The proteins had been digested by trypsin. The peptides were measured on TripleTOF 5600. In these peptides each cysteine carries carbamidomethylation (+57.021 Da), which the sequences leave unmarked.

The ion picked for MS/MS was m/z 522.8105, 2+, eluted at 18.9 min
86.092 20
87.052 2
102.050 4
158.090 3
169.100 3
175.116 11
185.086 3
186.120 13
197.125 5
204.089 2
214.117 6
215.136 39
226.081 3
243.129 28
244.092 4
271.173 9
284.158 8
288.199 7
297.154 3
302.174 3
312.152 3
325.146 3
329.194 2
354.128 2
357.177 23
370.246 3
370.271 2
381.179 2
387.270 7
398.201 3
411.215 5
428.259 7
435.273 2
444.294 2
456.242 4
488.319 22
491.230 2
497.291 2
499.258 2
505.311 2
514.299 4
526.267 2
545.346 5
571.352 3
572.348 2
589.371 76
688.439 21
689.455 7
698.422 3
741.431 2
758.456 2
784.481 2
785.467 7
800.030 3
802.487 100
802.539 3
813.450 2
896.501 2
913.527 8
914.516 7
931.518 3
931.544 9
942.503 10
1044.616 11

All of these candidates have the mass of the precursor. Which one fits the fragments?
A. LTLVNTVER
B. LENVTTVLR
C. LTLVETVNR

The peptide is LENVTTVLR (B). Matched b and y fragment ions: 3 for A, 11 for B and 3 for C.

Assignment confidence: almost certain, 99%
Matched peaks:
802.487 y_7
589.371 y_5
215.136 a_2
243.129 b_2
357.177 b_3
488.319 y_4
688.439 y_6
175.116 y_1
271.173 y_2-NH3
913.527 y_8-H2O
288.199 y_2
387.270 y_3
785.467 y_7-NH3
214.117 int. NV
244.092 int. EN
514.299 precursor-NH3(2+)
456.242 b_4
158.090 y_1-NH3
226.081 int. EN-H2O
370.246 y_3-NH3
571.352 y_5-H2O
931.518 y_8
572.348 y_5-NH3
784.481 y_7-H2O